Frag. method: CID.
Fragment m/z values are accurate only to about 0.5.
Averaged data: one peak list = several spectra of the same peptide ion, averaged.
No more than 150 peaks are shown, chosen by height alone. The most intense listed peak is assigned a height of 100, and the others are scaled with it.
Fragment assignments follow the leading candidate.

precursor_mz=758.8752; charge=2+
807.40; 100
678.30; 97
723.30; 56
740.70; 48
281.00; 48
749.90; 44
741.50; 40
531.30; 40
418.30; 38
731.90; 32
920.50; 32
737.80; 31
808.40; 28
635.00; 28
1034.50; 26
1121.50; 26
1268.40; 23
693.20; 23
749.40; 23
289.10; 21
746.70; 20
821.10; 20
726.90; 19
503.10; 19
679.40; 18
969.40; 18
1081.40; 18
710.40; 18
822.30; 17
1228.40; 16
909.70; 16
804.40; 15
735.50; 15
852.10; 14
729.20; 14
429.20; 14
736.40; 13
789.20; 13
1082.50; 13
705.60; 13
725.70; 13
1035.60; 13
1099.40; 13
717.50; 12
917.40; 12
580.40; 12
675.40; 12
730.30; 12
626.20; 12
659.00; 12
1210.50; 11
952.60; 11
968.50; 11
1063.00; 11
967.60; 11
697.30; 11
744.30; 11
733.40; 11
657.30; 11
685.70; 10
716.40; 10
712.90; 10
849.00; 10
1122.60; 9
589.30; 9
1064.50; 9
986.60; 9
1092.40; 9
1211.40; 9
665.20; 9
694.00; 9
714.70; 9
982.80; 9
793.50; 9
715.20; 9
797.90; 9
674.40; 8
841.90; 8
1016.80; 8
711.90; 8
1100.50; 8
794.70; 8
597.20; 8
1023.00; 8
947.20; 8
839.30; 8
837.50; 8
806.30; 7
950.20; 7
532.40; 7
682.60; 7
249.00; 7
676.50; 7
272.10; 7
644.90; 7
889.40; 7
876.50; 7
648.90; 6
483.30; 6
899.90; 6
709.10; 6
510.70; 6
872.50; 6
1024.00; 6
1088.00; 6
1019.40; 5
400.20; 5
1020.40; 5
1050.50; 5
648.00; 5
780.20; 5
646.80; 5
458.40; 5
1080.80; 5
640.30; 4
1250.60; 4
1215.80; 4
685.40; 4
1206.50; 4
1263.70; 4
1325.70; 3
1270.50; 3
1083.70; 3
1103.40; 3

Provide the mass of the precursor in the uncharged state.
By the relation M = (m/z − 1.00728) × 2, M is 1515.736 Da.

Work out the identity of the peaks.
289.10 is y2 | 418.30 is y3 | 531.30 is y4 | 678.30 is y5 | 807.40 is y6 | 920.50 is y7 | 1034.50 is y8 | 1121.50 is y9 | 635.00 is y10^2+ | 685.40 is y11^2+ | 249.00 is b2 | 483.30 is b4 | 597.20 is b5 | 710.40 is b6 | 839.30 is b7 | 272.10 is y2-17 | 400.20 is y3-18 | 1250.60 is y10-18 | 968.50 is b8-18 | 969.40 is b8-17 | 1210.50 is b10-18 | 1325.70 is b11-17 | 749.90 is precursor-18^2+ | 532.40 is y4 M+1 | 679.40 is y5 M+1 | 808.40 is y6 M+1 | 1035.60 is y8 M+1 | 1122.60 is y9 M+1 | 1211.40 is b10-18 M+1

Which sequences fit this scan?
1) FTFSNLEFLENR (prob. 99%)